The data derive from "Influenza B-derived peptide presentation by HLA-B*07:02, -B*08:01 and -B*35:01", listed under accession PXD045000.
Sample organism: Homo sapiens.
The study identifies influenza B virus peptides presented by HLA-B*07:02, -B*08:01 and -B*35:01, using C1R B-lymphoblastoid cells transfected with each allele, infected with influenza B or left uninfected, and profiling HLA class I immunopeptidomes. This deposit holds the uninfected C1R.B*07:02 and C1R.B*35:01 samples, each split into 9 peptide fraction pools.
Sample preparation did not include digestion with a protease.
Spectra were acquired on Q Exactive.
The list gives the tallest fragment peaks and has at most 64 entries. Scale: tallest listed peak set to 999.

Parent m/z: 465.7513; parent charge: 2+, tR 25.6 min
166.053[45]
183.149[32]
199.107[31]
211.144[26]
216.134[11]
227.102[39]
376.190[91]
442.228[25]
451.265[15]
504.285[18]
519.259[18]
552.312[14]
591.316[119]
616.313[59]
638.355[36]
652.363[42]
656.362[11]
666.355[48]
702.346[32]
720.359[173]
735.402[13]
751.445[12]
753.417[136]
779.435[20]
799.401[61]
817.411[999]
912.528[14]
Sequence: LPESKPIM[Oxidation] [0.99]
Mods: oxidation on M8; Monoisotopic mass: 929.4892 Da; Intensity explained: 88%; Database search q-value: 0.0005; Neutral mass: 929.488 Da; Residues the ladder does not order: none
Peak annotations: 166.053 y(1) | 183.149 a(2) | 199.107 PE-CO internal | 211.144 b(2) | 216.134 SK internal | 227.102 PE internal | 376.190 y(3) | 442.228 PESK internal | 504.285 y(4) | 591.316 y(5) | 652.363 b(6) | 656.362 y(6)-CH4SO | 702.346 y(6)-H2O | 720.359 y(6) | 753.417 y(7)-CH4SO | 799.401 y(7)-H2O | 817.411 y(7)